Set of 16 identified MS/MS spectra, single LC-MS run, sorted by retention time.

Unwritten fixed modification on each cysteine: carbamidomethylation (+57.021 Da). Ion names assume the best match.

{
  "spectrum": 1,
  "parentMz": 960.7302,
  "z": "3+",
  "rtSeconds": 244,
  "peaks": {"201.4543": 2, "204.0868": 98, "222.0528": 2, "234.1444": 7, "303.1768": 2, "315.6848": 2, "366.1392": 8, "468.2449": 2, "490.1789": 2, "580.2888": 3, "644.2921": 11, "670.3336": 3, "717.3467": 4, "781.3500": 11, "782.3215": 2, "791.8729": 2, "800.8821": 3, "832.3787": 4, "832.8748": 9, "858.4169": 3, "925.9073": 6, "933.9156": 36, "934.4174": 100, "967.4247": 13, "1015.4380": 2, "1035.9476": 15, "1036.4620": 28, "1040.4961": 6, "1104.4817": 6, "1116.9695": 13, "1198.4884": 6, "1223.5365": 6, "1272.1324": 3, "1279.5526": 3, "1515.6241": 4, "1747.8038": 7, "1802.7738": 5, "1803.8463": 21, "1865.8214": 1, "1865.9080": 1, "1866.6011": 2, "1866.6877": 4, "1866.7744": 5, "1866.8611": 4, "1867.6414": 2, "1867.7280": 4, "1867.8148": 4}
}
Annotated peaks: 204.0868 -> HexNAc, 303.1768 -> y2, 366.1392 -> HexHexNAc, 644.2921 -> y5, 717.3467 -> y6-CH4SO, 781.3500 -> y6, 832.3787 -> Y0²⁺, 933.9156 -> Y1²⁺, 967.4247 -> y7, 1040.4961 -> y8-CH4SO, 1104.4817 -> y8
Peptide call: SN[+1216.4229]GTSIHWHGM[+15.9949]HQR
Conf.: probable
Alternative assignments: none found
Mass error: +0.9 ppm

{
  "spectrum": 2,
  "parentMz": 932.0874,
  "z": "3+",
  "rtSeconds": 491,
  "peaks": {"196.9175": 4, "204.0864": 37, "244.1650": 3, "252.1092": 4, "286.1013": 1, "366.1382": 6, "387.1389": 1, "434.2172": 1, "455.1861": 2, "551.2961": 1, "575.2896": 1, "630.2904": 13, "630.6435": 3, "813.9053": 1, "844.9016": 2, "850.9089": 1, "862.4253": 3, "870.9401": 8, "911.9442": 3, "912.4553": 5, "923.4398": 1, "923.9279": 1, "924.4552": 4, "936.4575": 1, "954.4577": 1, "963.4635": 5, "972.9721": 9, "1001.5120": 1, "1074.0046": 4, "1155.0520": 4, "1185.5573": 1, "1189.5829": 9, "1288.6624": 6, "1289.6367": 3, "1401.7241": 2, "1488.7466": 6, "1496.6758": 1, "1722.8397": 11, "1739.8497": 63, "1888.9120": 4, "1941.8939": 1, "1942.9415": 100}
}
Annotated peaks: 204.0864 -> HexNAc, 244.1650 -> y2, 252.1092 -> b2, 366.1382 -> HexHexNAc, 434.2172 -> b4-H2O, 551.2961 -> b5, 630.2904 -> y5, 1001.5120 -> y9, 1189.5829 -> y11, 1288.6624 -> y12, 1401.7241 -> y13, 1488.7466 -> y14, 1739.8497 -> Y0, 1942.9415 -> Y1
Peptide call: N[+1054.3700]HSIVTSTAAKPCEPK
Conf.: probable
Alternative assignments: none found
Mass error: +1.1 ppm

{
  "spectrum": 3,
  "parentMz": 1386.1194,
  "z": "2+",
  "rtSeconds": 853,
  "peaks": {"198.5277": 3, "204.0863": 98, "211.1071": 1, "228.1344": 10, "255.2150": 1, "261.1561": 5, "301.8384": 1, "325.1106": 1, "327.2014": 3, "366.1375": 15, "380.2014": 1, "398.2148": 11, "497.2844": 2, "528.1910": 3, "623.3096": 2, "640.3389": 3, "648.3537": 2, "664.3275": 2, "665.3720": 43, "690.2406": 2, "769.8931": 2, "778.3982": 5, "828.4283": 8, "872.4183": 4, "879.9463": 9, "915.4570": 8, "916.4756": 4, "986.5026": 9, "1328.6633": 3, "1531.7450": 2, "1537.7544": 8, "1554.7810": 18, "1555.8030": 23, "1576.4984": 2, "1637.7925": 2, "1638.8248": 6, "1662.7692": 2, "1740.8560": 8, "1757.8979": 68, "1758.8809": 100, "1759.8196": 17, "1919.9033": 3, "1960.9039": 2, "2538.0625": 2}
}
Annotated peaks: 204.0863 -> HexNAc, 211.1071 -> b2-NH3, 228.1344 -> b2, 261.1561 -> y2, 327.2014 -> b3, 366.1375 -> HexHexNAc, 380.2014 -> y3-H2O, 398.2148 -> y3, 497.2844 -> y4, 528.1910 -> Hex2HexNAc, 623.3096 -> b6-NH3, 640.3389 -> b6, 648.3537 -> y6-NH3, 665.3720 -> y6, 828.4283 -> y7, 872.4183 -> b8-H2O, 915.4570 -> y8, 986.5026 -> y9, 1554.7810 -> Y0, 1757.8979 -> Y1
Peptide call: VQVQN[+1216.4229]ASYPAVHNK
Conf.: probable
Alternative assignments: none found
Mass error: +2.3 ppm

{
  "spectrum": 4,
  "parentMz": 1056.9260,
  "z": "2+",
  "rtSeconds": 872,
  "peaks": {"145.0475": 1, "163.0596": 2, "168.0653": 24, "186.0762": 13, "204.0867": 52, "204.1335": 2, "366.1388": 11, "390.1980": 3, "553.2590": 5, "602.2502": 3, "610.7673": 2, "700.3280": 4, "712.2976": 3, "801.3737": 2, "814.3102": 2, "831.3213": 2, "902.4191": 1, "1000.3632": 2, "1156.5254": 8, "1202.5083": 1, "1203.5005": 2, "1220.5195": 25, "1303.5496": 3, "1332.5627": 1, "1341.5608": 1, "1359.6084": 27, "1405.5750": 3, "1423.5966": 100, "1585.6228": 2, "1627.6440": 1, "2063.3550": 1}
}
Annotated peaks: 168.0653 -> HexNAc-2H2O, 186.0762 -> HexNAc-H2O, 204.0867 -> HexNAc, 204.1335 -> y2, 366.1388 -> HexHexNAc, 390.1980 -> y4, 553.2590 -> y5, 610.7673 -> Y0²⁺, 700.3280 -> y6, 712.2976 -> Y1²⁺, 801.3737 -> y7, 814.3102 -> b7-NH3, 831.3213 -> b7, 902.4191 -> y8, 1000.3632 -> b9-NH3, 1220.5195 -> Y0, 1423.5966 -> Y1
Peptide call: M[+15.9949]GN[+892.3172]TTFYGEGK
Conf.: probable
Alternative assignments: none found
Mass error: +1.1 ppm

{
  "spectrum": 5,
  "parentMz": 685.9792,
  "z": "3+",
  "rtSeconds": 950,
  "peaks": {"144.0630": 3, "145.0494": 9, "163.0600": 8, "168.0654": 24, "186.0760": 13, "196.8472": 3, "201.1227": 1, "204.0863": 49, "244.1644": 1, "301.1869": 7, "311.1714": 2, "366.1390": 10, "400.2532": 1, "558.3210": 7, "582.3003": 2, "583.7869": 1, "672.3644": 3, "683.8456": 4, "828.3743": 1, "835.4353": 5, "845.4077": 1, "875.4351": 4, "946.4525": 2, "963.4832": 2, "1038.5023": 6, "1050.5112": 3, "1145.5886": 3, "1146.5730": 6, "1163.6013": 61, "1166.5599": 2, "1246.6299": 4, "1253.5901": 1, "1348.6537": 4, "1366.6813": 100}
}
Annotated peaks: 144.0630 -> HexNAc fragment, 168.0654 -> HexNAc-2H2O, 186.0760 -> HexNAc-H2O, 201.1227 -> b2, 204.0863 -> HexNAc, 244.1644 -> y2, 301.1869 -> y3, 311.1714 -> b3-H2O, 366.1390 -> HexHexNAc, 400.2532 -> y4, 558.3210 -> y6, 582.3003 -> Y0²⁺, 672.3644 -> y7, 683.8456 -> Y1²⁺, 835.4353 -> y8, 845.4077 -> b8-H2O, 946.4525 -> y9-NH3, 963.4832 -> y9, 1050.5112 -> y10, 1163.6013 -> Y0, 1366.6813 -> Y1
Peptide call: LSQYN[+892.3172]GTVGPK
Conf.: probable
Alternative assignments: none found
Mass error: +0.2 ppm

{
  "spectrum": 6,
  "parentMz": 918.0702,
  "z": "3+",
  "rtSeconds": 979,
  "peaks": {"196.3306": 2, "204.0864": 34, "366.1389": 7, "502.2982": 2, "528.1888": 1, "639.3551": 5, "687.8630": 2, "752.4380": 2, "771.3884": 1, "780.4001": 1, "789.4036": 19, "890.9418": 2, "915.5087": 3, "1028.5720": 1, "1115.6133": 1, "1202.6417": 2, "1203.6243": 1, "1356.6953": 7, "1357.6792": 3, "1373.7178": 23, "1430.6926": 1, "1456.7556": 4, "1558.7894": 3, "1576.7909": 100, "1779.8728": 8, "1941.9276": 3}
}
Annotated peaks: 204.0864 -> HexNAc, 366.1389 -> HexHexNAc, 502.2982 -> y4, 528.1888 -> Hex2HexNAc, 639.3551 -> y5, 752.4380 -> y6, 915.5087 -> y7, 1028.5720 -> y8, 1115.6133 -> y9, 1202.6417 -> y10, 1373.7178 -> Y0, 1576.7909 -> Y1, 1779.8728 -> Y2, 1941.9276 -> Y3
Peptide call: GN[+1378.4757]SSLYLHQNIK
Conf.: probable
Alternative assignments: none found
Mass error: +1.2 ppm

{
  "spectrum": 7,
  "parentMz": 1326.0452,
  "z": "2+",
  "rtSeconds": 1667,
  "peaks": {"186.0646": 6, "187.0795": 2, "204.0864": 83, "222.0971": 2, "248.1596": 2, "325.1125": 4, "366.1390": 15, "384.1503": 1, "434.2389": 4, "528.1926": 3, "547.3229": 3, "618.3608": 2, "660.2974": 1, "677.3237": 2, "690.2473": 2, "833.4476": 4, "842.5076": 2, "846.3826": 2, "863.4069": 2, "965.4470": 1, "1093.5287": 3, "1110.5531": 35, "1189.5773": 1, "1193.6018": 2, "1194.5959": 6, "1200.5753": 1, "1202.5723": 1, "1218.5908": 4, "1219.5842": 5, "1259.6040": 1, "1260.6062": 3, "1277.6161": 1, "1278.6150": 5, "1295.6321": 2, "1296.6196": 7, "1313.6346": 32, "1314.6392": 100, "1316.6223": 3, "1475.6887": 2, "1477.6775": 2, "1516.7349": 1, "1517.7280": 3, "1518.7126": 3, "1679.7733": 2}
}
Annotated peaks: 204.0864 -> HexNAc, 248.1596 -> y2, 366.1390 -> HexHexNAc, 434.2389 -> y3, 528.1926 -> Hex2HexNAc, 547.3229 -> y4, 618.3608 -> y5, 660.2974 -> b6-NH3, 677.3237 -> b6, 833.4476 -> y7, 846.3826 -> b7-NH3, 863.4069 -> b7, 1110.5531 -> Y0, 1313.6346 -> Y1
Peptide call: N[+1540.5285]YSQALWTK
Conf.: probable
Alternative assignments: none found
Mass error: -1.2 ppm

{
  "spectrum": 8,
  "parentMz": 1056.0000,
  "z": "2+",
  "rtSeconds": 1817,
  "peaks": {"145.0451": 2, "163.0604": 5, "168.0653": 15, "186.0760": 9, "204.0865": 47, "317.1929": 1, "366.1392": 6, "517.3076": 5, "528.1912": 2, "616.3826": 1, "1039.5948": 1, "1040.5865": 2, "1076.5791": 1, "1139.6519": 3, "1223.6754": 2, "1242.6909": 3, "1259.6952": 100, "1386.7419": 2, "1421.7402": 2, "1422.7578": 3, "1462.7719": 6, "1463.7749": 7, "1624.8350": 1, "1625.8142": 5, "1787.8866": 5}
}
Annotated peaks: 168.0653 -> HexNAc-2H2O, 186.0760 -> HexNAc-H2O, 204.0865 -> HexNAc, 317.1929 -> y3, 366.1392 -> HexHexNAc, 517.3076 -> y5, 528.1912 -> Hex2HexNAc, 616.3826 -> y6, 1259.6952 -> Y1, 1462.7719 -> Y2, 1463.7749 -> Y2 M+1, 1624.8350 -> Y3
Peptide call: LAAAN[+1054.3700]VSLAAR
Conf.: probable
Alternative assignments: none found
Mass error: +3.2 ppm

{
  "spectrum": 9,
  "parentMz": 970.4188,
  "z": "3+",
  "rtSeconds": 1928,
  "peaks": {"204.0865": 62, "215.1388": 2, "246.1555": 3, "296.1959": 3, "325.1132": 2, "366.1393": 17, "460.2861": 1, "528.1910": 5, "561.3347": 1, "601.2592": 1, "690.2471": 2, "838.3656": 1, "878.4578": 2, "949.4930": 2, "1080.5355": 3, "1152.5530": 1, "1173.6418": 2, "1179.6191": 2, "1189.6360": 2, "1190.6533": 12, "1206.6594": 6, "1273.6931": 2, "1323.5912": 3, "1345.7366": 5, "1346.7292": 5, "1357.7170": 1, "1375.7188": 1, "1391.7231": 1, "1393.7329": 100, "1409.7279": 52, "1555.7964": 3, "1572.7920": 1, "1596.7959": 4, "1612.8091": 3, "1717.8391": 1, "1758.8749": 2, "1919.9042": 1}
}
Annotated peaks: 204.0865 -> HexNAc, 215.1388 -> b2, 246.1555 -> y2, 296.1959 -> b3-H2O, 366.1393 -> HexHexNAc, 460.2861 -> y4, 528.1910 -> Hex2HexNAc, 561.3347 -> y5, 1206.6594 -> Y0, 1409.7279 -> Y1, 1612.8091 -> Y2
Peptide call: ITVM[+15.9949]ANTTIAR with an N-glycan of about 1703 Da, composition not settled
Conf.: probable
Alternative assignments: none found

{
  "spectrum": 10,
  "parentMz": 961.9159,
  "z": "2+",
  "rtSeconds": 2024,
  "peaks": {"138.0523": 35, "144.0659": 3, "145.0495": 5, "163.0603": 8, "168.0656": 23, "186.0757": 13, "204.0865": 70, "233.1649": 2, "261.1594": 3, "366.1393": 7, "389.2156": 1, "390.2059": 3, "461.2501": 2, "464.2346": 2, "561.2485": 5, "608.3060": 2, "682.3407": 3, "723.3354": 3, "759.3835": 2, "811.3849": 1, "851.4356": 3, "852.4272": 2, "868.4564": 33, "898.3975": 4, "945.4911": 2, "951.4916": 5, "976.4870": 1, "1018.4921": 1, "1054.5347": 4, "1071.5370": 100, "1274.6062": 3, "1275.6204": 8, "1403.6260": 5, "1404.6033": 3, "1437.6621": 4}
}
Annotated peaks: 138.0523 -> HexNAc fragment, 144.0659 -> HexNAc fragment, 168.0656 -> HexNAc-2H2O, 186.0757 -> HexNAc-H2O, 204.0865 -> HexNAc, 233.1649 -> a2, 261.1594 -> b2, 366.1393 -> HexHexNAc, 390.2059 -> b3, 461.2501 -> y4-H2O, 608.3060 -> b5, 868.4564 -> Y0, 1071.5370 -> Y1, 1274.6062 -> Y2
Peptide call: LFEFAN[+1054.3700]K
Conf.: probable
Alternative assignments: none found
Mass error: -1.0 ppm

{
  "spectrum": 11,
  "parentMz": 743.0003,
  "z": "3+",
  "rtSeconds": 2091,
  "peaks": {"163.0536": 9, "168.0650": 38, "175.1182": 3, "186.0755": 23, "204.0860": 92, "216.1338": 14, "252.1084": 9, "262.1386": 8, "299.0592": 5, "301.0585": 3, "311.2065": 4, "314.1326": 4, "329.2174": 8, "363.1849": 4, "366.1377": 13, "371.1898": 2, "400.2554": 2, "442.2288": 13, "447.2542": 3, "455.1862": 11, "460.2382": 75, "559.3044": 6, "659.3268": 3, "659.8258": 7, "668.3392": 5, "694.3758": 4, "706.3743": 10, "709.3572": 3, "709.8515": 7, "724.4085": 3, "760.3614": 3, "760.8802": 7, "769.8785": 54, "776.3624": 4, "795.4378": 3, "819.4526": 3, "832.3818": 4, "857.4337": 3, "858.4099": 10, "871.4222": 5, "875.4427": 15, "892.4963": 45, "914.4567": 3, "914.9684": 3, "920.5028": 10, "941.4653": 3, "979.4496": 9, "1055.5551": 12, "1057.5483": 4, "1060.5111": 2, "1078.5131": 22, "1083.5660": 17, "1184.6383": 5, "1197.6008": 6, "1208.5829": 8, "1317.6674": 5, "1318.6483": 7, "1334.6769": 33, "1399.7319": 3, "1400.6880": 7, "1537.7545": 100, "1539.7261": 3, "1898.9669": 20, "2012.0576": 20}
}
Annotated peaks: 168.0650 -> HexNAc-2H2O, 186.0755 -> HexNAc-H2O, 204.0860 -> HexNAc, 252.1084 -> b2, 262.1386 -> y2, 314.1326 -> internal PTD, 363.1849 -> y3, 366.1377 -> HexHexNAc, 442.2288 -> y4-H2O, 460.2382 -> y4, 559.3044 -> y5, 706.3743 -> y6, 776.3624 -> b6, 819.4526 -> y7, 857.4337 -> b7-H2O, 858.4099 -> b7-NH3, 875.4427 -> b7, 920.5028 -> y8, 1083.5660 -> y9, 1197.6008 -> y10, 1334.6769 -> Y0, 1537.7545 -> Y1
Peptide call: HN[+892.3172]YTIFVPTDK
Conf.: probable
Alternative assignments: none found
Mass error: -2.2 ppm

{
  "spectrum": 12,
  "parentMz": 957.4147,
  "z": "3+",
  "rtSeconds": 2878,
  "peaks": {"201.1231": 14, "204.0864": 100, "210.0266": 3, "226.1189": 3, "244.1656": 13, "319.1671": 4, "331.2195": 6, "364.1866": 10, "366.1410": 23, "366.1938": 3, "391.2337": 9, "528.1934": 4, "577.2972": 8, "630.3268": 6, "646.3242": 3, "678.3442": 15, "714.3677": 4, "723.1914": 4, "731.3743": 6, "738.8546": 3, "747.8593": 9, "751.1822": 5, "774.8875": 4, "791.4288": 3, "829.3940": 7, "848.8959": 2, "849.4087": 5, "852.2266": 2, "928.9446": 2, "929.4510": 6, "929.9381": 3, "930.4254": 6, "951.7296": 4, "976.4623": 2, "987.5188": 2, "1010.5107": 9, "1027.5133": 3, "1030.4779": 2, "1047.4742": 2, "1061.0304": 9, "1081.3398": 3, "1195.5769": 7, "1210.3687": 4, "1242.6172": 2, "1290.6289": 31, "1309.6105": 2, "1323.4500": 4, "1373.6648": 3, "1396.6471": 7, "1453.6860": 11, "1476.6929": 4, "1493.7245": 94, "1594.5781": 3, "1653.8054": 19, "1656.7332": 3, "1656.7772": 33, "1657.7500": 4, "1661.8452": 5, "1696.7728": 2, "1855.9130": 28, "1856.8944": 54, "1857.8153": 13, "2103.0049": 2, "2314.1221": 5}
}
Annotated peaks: 201.1231 -> b2, 204.0864 -> HexNAc, 244.1656 -> y2, 364.1866 -> b3, 366.1410 -> HexHexNAc, 391.2337 -> y3, 528.1934 -> Hex2HexNAc, 577.2972 -> y5, 678.3442 -> y6, 774.8875 -> y14-H2O²⁺, 791.4288 -> y7, 928.9446 -> Y1²⁺, 1030.4779 -> Y2²⁺, 1290.6289 -> y12, 1453.6860 -> y13, 1653.8054 -> Y0, 1856.8944 -> Y1
Peptide call: SLYPSNSN[+1216.4229]ITGEFPK
Conf.: probable
Alternative assignments: none found
Mass error: -1.8 ppm

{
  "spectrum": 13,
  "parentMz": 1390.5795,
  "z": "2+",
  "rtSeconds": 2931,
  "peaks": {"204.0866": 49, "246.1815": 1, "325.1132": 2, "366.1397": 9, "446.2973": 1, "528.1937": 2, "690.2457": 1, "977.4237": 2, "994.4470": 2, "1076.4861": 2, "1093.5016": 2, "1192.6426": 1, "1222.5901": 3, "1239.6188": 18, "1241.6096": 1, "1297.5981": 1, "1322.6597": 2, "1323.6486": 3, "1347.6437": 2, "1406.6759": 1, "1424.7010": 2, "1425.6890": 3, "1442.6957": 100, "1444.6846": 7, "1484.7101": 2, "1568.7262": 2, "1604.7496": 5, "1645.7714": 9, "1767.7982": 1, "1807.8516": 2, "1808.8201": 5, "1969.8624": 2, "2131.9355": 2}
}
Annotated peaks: 204.0866 -> HexNAc, 246.1815 -> y2, 366.1397 -> HexHexNAc, 446.2973 -> y4, 528.1937 -> Hex2HexNAc, 977.4237 -> b8-NH3, 994.4470 -> b8, 1076.4861 -> b9-NH3, 1093.5016 -> b9, 1239.6188 -> Y0, 1442.6957 -> Y1, 1645.7714 -> Y2, 1807.8516 -> Y3, 1969.8624 -> Y4, 2131.9355 -> Y5
Peptide call: WGYSN[+1540.5285]WTVVK
Conf.: probable
Alternative assignments: none found
Mass error: +2.7 ppm

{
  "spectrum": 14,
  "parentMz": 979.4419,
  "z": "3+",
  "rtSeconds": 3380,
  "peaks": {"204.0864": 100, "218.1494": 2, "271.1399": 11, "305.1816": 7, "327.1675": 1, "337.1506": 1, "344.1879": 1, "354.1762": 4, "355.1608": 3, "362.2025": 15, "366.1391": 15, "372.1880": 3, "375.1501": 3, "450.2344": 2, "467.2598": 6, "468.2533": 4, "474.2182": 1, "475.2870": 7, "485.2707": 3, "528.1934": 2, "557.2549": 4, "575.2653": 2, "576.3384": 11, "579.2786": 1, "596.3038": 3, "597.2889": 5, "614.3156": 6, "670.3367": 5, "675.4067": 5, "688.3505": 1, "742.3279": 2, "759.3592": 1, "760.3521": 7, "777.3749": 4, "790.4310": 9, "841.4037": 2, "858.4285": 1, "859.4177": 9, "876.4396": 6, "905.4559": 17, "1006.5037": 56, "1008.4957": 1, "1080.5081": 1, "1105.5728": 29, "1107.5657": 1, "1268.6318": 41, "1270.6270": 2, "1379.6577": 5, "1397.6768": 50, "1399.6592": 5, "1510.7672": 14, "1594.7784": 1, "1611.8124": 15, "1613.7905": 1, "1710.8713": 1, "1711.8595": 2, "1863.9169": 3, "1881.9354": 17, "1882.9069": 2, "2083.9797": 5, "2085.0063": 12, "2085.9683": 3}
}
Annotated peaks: 204.0864 -> HexNAc, 218.1494 -> y2, 271.1399 -> b3, 305.1816 -> y3, 344.1879 -> y4-H2O, 354.1762 -> b4-H2O, 355.1608 -> b4-NH3, 362.2025 -> y4, 366.1391 -> HexHexNAc, 372.1880 -> b4, 467.2598 -> b5-H2O, 475.2870 -> y5, 485.2707 -> b5, 528.1934 -> Hex2HexNAc, 576.3384 -> y6, 596.3038 -> b6-H2O, 597.2889 -> b6-NH3, 614.3156 -> b6, 675.4067 -> y7, 759.3592 -> b7-H2O, 760.3521 -> b7-NH3, 777.3749 -> b7, 790.4310 -> y8, 858.4285 -> b8-H2O, 859.4177 -> b8-NH3, 876.4396 -> b8, 905.4559 -> y9, 1006.5037 -> y10, 1105.5728 -> y11, 1268.6318 -> y12, 1379.6577 -> y13-H2O, 1397.6768 -> y13, 1510.7672 -> y14, 1594.7784 -> y15-NH3, 1611.8124 -> y15, 1710.8713 -> y16, 1881.9354 -> Y0, 2085.0063 -> Y1
Peptide call: GN[+1054.3700]VTIEYVTDDVTIGSAK
Conf.: probable
Alternative assignments: none found
Mass error: -1.0 ppm

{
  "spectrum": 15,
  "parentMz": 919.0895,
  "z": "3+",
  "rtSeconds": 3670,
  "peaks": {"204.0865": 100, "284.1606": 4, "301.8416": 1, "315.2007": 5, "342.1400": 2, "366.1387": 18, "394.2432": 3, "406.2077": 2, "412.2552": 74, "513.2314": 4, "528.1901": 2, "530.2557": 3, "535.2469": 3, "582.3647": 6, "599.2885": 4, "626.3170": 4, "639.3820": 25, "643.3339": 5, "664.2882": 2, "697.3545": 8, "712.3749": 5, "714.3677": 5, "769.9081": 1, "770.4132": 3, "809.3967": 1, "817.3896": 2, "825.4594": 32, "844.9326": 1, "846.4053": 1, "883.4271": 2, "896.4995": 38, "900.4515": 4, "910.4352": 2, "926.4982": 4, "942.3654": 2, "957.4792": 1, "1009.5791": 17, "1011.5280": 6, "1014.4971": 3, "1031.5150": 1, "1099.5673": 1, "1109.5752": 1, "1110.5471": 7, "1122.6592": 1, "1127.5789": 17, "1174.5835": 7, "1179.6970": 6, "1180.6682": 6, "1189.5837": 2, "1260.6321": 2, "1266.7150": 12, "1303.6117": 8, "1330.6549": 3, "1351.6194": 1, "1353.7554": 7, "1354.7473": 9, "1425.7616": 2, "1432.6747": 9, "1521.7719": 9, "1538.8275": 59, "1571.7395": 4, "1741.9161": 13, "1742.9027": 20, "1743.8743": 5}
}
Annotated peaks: 204.0865 -> HexNAc, 315.2007 -> y3, 342.1400 -> b4-H2O, 366.1387 -> HexHexNAc, 394.2432 -> y4-H2O, 412.2552 -> y4, 513.2314 -> b6-NH3, 528.1901 -> Hex2HexNAc, 530.2557 -> b6, 582.3647 -> y6, 626.3170 -> b7-NH3, 639.3820 -> y7, 643.3339 -> b7, 697.3545 -> b8-NH3, 714.3677 -> b8, 769.9081 -> Y0²⁺, 825.4594 -> y8, 883.4271 -> b9-NH3, 896.4995 -> y9, 900.4515 -> b9, 957.4792 -> b10, 1009.5791 -> y10, 1014.4971 -> b11, 1109.5752 -> b12-H2O, 1110.5471 -> b12-NH3, 1122.6592 -> y11, 1127.5789 -> b12, 1179.6970 -> y12, 1266.7150 -> y13, 1353.7554 -> y14, 1354.7473 -> y14 M+1, 1538.8275 -> Y0, 1741.9161 -> Y1
Peptide call: N[+1216.4229]ASSGLLAWGGLPPAK
Conf.: probable
Alternative assignments: none found
Mass error: -0.5 ppm

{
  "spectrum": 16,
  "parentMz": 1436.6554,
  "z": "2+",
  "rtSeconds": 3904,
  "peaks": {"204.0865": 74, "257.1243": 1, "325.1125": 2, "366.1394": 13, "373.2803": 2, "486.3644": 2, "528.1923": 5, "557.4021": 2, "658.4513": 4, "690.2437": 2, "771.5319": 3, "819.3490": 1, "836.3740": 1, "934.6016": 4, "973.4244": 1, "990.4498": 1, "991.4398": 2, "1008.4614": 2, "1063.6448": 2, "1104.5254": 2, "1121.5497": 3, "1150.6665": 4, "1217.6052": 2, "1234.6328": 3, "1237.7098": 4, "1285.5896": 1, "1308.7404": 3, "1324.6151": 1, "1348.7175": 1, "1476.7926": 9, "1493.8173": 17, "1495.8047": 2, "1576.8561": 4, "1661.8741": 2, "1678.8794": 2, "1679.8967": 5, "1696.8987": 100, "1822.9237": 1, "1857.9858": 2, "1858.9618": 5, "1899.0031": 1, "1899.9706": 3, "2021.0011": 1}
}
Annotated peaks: 204.0865 -> HexNAc, 257.1243 -> b3, 366.1394 -> HexHexNAc, 373.2803 -> y3, 486.3644 -> y4, 528.1923 -> Hex2HexNAc, 557.4021 -> y5, 658.4513 -> y6, 771.5319 -> y7, 819.3490 -> b8-NH3, 836.3740 -> b8, 934.6016 -> y8, 990.4498 -> b10-H2O, 991.4398 -> b10-NH3, 1008.4614 -> b10, 1063.6448 -> y9, 1104.5254 -> b11-NH3, 1121.5497 -> b11, 1150.6665 -> y10, 1217.6052 -> b12-NH3, 1234.6328 -> b12, 1237.7098 -> y11, 1308.7404 -> y12, 1493.8173 -> Y0, 1696.8987 -> Y1, 1899.9706 -> Y2
Peptide call: AN[+1378.4757]ASSEYLTALLIK
Conf.: probable
Alternative assignments: none found
Mass error: +2.4 ppm

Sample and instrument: Derived from Sordaria macrospora. The peptides come from proteins digested with trypsin.